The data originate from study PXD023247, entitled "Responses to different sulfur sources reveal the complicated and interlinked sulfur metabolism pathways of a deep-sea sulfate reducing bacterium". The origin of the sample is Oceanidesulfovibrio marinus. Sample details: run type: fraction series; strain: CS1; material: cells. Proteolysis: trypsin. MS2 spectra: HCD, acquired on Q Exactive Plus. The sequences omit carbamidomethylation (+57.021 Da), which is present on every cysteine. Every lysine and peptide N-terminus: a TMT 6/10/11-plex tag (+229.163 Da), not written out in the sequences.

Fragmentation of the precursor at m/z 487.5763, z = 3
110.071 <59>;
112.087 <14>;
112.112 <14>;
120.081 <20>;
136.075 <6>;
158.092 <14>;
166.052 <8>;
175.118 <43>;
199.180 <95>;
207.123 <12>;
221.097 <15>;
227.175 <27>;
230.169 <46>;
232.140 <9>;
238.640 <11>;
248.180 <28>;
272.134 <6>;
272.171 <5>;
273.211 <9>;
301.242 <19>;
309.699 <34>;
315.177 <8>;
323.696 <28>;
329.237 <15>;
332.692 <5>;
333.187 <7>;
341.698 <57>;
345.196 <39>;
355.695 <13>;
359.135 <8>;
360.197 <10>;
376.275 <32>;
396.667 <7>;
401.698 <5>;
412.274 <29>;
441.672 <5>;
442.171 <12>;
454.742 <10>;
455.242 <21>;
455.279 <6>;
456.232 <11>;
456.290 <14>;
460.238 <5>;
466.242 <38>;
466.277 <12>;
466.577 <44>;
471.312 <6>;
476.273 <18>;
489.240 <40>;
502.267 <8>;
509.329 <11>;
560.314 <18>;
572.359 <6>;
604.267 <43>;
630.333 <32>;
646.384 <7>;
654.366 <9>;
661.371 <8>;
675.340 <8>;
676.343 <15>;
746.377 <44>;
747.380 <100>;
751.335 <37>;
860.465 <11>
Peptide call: VM(+15.99)PHFNEADR (99%)
Mods: oxidation on M2 | Elemental formula: C60[13C]4H98N17[15N]O19S | Calculated mass: 1459.7081 Da | Matched intensity: 35% | Species: Oceanidesulfovibrio marinus | Neutral mass: 1459.707 Da
Peak identities:
110.071 → imm. H
230.169 → cleaved tag
466.577 → prec-64(3+) M+1
175.118 → y1
604.267 → y5
466.242 → prec-64(3+)
751.335 → y6
412.274 → b2-64
120.081 → imm. F
301.242 → a1
476.273 → b2
329.237 → b1
112.087 → imm. R-17
158.092 → y1-17
355.695 → b4(2+)
509.329 → b3-64
646.384 → b4-64
272.134 → y2-18